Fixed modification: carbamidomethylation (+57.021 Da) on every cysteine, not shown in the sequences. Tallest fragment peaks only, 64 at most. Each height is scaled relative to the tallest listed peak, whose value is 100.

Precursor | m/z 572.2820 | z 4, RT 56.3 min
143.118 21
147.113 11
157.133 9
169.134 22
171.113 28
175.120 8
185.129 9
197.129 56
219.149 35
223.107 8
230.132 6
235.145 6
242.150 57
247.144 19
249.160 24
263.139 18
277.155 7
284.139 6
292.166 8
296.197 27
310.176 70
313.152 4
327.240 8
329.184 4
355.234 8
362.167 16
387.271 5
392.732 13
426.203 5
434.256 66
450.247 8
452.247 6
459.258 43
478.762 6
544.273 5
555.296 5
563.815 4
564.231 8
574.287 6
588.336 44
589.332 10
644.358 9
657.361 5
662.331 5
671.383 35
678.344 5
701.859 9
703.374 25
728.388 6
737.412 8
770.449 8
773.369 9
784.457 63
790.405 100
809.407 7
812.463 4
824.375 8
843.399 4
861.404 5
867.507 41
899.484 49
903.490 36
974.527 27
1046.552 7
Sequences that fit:
- EISHDPSLKPWTASYDPGSAK (60%)
Observed mass: 2285.099 Da
Fragment matches: 459.258 is y5+, 147.113 is y1+, 824.375 is y8+, 574.287 is y6+, 230.132 is y5++, 544.273 is b10-NH3++, 861.404 is b8-H2O+
Probable second peptide in the scan: GLALSNSDVIR/2 at m/z 572.82, with 171.113 is b2+, 175.120 is y1+, 242.150 is b3+, 355.234 is b4+, 387.271 is y3+, 589.332 is y5+, 703.374 is y6+, 790.405 is y7+, 903.490 is y8+, 974.527 is y9+

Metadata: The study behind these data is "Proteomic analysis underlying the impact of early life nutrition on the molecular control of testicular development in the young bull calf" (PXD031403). Source organism: Bos taurus. Recorded for this sample: material: testes parenchyma. Protein digestion was performed with trypsin. Instrument: Q Exactive (fragmentation by HCD).